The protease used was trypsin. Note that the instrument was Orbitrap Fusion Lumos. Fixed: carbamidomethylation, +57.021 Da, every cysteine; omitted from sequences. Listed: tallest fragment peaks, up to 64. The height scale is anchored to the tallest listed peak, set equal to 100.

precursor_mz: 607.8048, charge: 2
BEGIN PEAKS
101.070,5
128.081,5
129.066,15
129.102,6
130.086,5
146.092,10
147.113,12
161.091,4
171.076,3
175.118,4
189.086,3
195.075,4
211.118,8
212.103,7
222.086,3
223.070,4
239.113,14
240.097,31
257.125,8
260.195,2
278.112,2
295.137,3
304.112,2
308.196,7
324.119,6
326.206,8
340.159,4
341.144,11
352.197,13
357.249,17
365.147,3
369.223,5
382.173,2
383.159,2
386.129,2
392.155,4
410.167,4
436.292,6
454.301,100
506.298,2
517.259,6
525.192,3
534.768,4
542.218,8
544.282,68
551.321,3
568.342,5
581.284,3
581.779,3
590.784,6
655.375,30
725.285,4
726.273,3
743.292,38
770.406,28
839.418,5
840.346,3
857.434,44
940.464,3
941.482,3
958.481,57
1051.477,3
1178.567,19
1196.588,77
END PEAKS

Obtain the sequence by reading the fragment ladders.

Since the precursor at m/z 607.8048 has charge 2+, its neutral mass is 1213.595 Da.

Series: y; read from: C-terminus; start: water plus a proton (19.018):
y1 147.113: +128.095 = K
y2 260.195: +113.082 = L/I
y3 357.249: +97.054 = P
y4 454.301: +97.052 = P
y5 568.342: +114.041 = N
y6 655.375: +87.033 = S
y7 770.406: +115.031 = D
y8 857.434: +87.028 = S
y9 958.481: +101.047 = T
From the last y ion to the intact peptide (MH+): 256.12 = a gap consistent with Q + Q

Partial sequence: [gap 256.12]TSDSNPPLK. I and L are not distinguished.

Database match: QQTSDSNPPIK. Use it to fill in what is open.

QQ accounts for the 256.12 gap (calc. 256.117).
The whole peptide comes to 1213.594 Da, against 1213.595 measured.

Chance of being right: 0.99
Peaks accounted for: y1 (147.113), y2 (260.195), y3 (357.249), y4 (454.301), y5 (568.342), y6 (655.375), y7 (770.406), y8 (857.434), y9 (958.481), b2 (257.125), y1-18 (129.102), y1-17 (130.086), y4-18 (436.292), y5-17 (551.321), y8-18 (839.418), y9-18 (940.464), y10-18(2+) (534.768), b2-18 (239.113), b2-17 (240.097), b3-18 (340.159), b3-17 (341.144), b5-18 (542.218), b7-18 (743.292), b8-18 (840.346), a1 (101.070), internal-TS-28 (161.091), internal-TS-18 (171.076), internal-TS (189.086), internal-NP (212.103), internal-TSD (304.112), internal-PPI (308.196)